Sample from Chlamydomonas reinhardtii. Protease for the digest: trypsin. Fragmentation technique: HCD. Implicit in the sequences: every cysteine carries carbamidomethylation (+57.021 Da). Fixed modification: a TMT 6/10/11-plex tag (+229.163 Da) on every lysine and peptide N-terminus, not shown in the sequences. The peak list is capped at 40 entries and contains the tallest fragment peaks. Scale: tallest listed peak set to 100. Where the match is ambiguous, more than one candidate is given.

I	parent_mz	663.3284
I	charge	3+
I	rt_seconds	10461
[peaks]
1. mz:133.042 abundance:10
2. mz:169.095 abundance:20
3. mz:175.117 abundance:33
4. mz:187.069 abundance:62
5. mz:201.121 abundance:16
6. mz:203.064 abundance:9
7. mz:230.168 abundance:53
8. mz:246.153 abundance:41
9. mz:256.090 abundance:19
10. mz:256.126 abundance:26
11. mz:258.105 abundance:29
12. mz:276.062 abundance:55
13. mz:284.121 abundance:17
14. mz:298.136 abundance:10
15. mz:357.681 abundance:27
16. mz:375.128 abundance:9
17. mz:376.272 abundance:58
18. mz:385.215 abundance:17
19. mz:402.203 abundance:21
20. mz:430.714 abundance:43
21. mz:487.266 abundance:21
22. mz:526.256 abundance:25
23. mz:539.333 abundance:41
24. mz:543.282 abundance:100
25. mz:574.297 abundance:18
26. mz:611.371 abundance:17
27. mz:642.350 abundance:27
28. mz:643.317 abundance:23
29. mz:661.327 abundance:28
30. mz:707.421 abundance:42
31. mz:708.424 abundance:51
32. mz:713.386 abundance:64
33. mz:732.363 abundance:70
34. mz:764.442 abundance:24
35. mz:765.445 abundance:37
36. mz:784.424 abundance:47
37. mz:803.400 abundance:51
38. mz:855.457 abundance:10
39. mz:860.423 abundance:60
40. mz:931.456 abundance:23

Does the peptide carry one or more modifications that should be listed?
No, there is none to report.

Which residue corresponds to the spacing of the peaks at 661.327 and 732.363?
Gap of 71.036 observed, consistent with residue mass 71.037 for alanine (A).

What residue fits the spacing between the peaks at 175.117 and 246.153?
Observed 71.036, residue mass 71.037, matched to alanine (A).

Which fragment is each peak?
169.095 PA internal, 175.117 y1, 187.069 DA internal, 203.064 SD internal, 230.168 intact tag, 246.153 y2, 258.105 DAA internal, 298.136 PAE internal, 487.266 b2, 526.256 y5-NH3, 543.282 y5, 574.297 b3, 642.350 y6, 643.317 b4-H2O, 661.327 b4, 713.386 y7, 732.363 b5, 784.424 y8, 803.400 b6, 855.457 y9, 860.423 b7, 931.456 b8

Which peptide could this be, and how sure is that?
QESSAAGASDAAAVPAEAR
Reliability: 0.90

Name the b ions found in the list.
b2, b3, b4, b5, b6, b7 and b8.

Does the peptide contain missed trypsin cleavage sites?
It has none.

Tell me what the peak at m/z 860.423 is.
The signal at m/z 860.423 is annotated b7: the first 7 residues (QESSAAG), charge 1+.